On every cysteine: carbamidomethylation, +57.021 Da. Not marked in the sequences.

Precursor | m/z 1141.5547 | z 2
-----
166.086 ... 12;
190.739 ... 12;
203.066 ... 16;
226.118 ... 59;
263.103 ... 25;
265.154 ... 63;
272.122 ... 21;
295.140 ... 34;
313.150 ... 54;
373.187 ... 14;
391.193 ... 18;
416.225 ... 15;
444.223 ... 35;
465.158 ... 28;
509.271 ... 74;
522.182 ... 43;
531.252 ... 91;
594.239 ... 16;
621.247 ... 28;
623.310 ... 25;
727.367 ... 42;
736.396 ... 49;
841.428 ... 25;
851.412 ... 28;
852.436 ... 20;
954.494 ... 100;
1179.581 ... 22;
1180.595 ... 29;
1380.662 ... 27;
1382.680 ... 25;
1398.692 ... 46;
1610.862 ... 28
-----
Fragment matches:
m/z 166.086: y(1)
m/z 265.154: y(2)
m/z 373.187: b(4)
m/z 444.223: b(5)
m/z 531.252: b(6)
m/z 727.367: b(8)
m/z 841.428: b(9)
m/z 954.494: b(10)
m/z 1179.581: b(12)-H2O
m/z 1380.662: b(14)-NH3
m/z 416.225: a(5)
m/z 226.118: internal-APG
m/z 272.122: internal-DGV
m/z 313.150: internal-PGAS
m/z 465.158: internal-SDFD
m/z 509.271: internal-PGASPV
Sequence: FAPGASPVNIDQTVSDFDGVVF [0.90]
PTMs: none
Elemental formula: C104H152N24O34
Theoretical neutral mass: 2281.0903 Da
Error: +2.0 ppm
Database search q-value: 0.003
Taxon: Sordaria macrospora
Peptide ends: one end was not made by the enzyme
Order not shown by the fragments: F1-G4, P7-V8, D11-V20

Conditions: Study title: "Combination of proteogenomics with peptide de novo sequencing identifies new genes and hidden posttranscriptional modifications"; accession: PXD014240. Sample species: Sordaria macrospora. Recorded for this sample: strain: R19027 (wild type); genotype: wild type; genome: PRJNA391581; material: mycelium; time: 7 days; medium: BMM liquid medium; method: trypsin digestion, pH 8. Peptides were generated by digestion with trypsin.